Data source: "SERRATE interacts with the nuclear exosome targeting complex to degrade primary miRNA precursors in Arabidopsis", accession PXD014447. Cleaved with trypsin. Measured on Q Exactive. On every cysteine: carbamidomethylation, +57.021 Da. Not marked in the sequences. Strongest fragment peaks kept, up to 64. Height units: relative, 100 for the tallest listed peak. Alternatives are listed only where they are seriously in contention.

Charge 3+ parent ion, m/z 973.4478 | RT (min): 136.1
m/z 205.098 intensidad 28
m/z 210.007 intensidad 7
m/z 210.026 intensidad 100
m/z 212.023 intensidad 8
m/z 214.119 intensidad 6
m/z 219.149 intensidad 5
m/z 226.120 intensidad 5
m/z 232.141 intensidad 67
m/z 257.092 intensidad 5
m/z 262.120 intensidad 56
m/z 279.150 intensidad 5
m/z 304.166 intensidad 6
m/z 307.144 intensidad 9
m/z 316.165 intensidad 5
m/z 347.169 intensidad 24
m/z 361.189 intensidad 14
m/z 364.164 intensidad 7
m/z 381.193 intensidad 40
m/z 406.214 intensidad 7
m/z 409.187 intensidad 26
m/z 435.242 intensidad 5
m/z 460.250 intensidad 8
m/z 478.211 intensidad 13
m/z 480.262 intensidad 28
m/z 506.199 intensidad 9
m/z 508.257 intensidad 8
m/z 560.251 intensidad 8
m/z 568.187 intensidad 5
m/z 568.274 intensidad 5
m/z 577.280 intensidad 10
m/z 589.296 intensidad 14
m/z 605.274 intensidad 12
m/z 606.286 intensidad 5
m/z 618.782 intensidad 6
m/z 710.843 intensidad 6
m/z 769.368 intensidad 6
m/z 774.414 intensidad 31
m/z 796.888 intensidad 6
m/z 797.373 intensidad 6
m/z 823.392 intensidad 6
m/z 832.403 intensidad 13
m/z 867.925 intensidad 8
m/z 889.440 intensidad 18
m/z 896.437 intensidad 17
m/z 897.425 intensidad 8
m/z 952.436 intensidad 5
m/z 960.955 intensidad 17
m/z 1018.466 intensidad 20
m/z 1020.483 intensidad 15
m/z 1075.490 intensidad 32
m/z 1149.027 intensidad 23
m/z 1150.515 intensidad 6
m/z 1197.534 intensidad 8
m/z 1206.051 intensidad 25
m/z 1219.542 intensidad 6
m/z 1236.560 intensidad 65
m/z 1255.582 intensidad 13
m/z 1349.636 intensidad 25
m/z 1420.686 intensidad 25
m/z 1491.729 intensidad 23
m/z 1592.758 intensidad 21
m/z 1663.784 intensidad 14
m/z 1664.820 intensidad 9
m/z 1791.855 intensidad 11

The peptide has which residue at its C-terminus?
Residue: arginine (R).

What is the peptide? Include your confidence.
- GFGFVNFNDEGAATAAISEMDGKELN[Deamidated]GR, confident, 99%

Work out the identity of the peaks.
232.141 = y2, 347.169 = y3, 460.250 = y4, 589.296 = y5, 774.414 = y7, 889.440 = y8, 1020.483 = y9, 1236.560 = y11, 618.782 = y11++, 1349.636 = y12, 1420.686 = y13, 710.843 = y13++, 1491.729 = y14, 1592.758 = y15, 796.888 = y15++, 1663.784 = y16, 832.403 = y16++, 867.925 = y17++, 1791.855 = y18, 896.437 = y18++, 960.955 = y19++, 1018.466 = y20++, 1075.490 = y21++, 1149.027 = y22++, 1206.051 = y23++, 1255.582 = y24++, 205.098 = b2, 262.120 = b3, 409.187 = b4, 508.257 = b5, 769.368 = b7, 1219.542 = y11-NH3, 823.392 = y16-H2O++, 952.436 = y19-NH3++, 1197.534 = y23-NH3++, 605.274 = b6-NH3, 381.193 = a4, 480.262 = a5, 214.119 = internal-VN, 304.166 = internal-GFV, 361.189 = internal-FVN

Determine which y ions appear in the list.
y2, y3, y4, y5, y7, y8, y9, y11, y12, y13, y14, y15, y16, y17, y18, y19, y20, y21, y22, y23 and y24.

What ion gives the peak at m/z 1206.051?
m/z 1206.051, ion y23++, the last 23 residues (NFNDEGAATAAISEMDGKELNGR), charge 2+.